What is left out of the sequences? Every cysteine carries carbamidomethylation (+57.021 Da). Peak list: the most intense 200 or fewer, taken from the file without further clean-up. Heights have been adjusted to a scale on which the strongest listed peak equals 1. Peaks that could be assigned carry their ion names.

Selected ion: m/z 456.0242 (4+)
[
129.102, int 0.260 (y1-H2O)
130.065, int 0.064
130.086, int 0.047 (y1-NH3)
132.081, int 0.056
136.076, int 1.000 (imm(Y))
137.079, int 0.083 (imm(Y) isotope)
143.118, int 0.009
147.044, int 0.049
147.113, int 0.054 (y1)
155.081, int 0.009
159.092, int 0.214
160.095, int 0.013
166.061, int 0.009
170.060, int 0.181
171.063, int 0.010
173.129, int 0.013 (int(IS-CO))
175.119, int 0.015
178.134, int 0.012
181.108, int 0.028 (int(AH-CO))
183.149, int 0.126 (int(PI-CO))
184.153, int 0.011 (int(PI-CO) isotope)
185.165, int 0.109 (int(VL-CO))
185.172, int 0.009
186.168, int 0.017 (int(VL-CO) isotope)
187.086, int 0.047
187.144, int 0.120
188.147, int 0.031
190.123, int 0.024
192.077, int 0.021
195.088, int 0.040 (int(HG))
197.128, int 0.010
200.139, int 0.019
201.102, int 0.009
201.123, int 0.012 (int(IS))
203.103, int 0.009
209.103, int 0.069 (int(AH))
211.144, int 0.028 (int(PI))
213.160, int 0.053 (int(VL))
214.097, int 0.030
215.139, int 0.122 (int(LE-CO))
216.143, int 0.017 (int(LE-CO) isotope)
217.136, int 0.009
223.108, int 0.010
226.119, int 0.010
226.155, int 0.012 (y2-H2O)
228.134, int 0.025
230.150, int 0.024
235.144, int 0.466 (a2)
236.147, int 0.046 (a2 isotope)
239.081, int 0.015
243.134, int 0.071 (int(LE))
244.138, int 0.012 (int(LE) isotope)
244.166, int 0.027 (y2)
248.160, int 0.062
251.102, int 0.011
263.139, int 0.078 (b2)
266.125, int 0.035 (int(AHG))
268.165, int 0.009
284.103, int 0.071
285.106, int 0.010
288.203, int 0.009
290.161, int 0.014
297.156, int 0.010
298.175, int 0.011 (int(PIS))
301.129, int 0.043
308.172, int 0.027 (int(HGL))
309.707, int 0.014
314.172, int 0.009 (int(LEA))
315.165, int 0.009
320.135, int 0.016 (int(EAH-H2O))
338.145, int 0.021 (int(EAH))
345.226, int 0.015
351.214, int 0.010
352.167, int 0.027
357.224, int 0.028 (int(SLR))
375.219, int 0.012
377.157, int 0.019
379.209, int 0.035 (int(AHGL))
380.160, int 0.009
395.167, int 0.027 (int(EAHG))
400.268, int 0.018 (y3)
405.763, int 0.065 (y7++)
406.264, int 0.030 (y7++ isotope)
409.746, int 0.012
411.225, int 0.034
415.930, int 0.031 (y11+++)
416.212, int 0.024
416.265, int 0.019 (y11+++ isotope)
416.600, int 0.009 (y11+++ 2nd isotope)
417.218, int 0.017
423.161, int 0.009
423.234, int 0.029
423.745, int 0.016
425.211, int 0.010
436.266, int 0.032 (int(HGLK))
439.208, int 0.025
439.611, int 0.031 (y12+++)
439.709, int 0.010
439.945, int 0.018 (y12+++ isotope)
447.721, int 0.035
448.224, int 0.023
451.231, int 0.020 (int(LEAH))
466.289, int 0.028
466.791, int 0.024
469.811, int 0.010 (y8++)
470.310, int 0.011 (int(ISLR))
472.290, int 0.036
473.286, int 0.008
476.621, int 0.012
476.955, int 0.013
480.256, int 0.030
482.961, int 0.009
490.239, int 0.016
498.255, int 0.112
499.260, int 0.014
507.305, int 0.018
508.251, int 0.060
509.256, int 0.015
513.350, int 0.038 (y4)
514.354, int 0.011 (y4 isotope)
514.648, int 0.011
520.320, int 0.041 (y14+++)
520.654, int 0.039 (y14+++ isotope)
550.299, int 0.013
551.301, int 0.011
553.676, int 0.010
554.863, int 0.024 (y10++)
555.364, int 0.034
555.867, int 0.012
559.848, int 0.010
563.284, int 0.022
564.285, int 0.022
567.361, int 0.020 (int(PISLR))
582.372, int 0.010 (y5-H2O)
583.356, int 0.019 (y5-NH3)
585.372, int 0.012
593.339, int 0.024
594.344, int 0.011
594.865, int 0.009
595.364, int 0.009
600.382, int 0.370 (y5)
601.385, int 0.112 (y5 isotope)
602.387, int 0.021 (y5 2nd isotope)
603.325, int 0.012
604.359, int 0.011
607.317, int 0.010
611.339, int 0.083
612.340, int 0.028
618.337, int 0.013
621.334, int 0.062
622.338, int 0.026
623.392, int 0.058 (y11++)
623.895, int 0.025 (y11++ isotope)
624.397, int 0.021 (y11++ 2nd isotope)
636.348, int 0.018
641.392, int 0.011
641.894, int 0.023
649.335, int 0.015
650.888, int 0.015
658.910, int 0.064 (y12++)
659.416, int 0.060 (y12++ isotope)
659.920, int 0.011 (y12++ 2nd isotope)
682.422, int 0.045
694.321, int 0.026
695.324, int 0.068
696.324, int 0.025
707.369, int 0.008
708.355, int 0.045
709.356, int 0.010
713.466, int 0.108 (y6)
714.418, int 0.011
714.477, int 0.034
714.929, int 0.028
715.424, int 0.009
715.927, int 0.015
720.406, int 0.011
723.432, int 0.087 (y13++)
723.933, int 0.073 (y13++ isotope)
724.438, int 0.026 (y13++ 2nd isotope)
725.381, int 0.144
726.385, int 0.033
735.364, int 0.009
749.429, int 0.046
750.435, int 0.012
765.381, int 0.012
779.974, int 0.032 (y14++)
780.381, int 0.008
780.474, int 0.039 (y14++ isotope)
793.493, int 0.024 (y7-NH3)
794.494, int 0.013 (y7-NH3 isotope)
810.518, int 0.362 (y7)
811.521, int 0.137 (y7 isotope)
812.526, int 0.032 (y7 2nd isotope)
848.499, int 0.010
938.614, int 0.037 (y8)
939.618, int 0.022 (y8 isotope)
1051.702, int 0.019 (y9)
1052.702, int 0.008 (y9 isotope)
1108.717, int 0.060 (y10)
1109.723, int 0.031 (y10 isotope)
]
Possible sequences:
1. YVLEAHGLKPISLRPK [confident]
Modifications: none; Molecular formula: C85H141N23O21; Theoretical neutral mass: 1820.0672 Da; Error: +0.2 ppm; Bond coverage: 14 of 15; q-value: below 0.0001; Species: Dicentrarchus labrax; Observed mass: 1820.068 Da

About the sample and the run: The sample is from Dicentrarchus labrax. Recorded for this sample: material: liver; time: 85 days of feeding. The protease used was trypsin. MS/MS acquired on Q Exactive.